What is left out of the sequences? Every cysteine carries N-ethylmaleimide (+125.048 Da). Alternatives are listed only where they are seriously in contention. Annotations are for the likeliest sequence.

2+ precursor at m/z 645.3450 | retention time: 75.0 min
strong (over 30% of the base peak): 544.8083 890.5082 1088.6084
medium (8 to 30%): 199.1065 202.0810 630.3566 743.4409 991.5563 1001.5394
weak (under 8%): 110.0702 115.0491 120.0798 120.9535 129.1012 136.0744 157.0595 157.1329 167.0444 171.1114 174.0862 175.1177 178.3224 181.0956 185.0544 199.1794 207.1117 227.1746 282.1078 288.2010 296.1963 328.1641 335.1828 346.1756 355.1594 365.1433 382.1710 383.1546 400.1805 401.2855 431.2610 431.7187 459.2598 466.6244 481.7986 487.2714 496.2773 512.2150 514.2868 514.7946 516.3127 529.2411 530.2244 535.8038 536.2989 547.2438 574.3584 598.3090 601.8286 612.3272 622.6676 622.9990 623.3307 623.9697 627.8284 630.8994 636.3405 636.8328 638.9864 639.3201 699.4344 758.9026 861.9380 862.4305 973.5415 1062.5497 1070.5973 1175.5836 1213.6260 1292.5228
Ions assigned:
  175.1177 y1 +R
  288.2010 y2 +L
  401.2855 y3 +L
  516.3127 y4 +D
  630.3566 y5 +N
  743.4409 y6 +I
  890.5082 y7 +F
  991.5563 y8 +T
  496.2773 y8++
  1088.6084 y9 +P
  544.8083 y9++
  601.8286 y10++ +N
  202.0810 b2 +SN
  400.1805 b4 +PT
  547.2438 b5 +F
  973.5415 y8-H2O
  487.2714 y8-H2O++
  1070.5973 y9-H2O
  535.8038 y9-H2O++
  536.2989 y9-NH3++
  185.0544 b2-NH3
  282.1078 b3-NH3
  382.1710 b4-H2O
  383.1546 b4-NH3
  529.2411 b5-H2O
  530.2244 b5-NH3
  174.0862 a2
  636.3405 p-H2O++
  636.8328 p-NH3++
  171.1114 int(PT-CO)
  181.0956 int(PT-H2O)
  199.1065 int(PT)
  199.1794 int(LL-CO)
  227.1746 int(LL)
  328.1641 int(PTF-H2O)
  346.1756 int(PTF)
  459.2598 int(PTFI)
  120.0798 immonium F
Best candidate: SNPTFINDLLR (very strong, 99%)
Modifications: none; Error: -1.6 ppm; Explained intensity: 80%; Cleavages seen: 10 of 10; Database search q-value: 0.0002; Source protein: BY PROTMAP: gi|472587117|gb|EMS24616.1| protein CWC15 [Rhodosporidium toruloides NP11] gi|647394697|emb|CDR35930.1| RHTO0S01e10396g1_1 [Rhodosporidium toruloides] (FGENESH: predicted gene_2.427, A0A0K3C9S2); Location: 248-258; Taxon: Rhodotorula toruloides; Order not fixed by the main ion series: none

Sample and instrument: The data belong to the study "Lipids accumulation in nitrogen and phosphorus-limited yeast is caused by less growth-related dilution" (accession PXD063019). The study's record names Yarrowia lipolytica and Rhodotorula toruloides. Digestion protease: trypsin. Acquired with HCD fragmentation.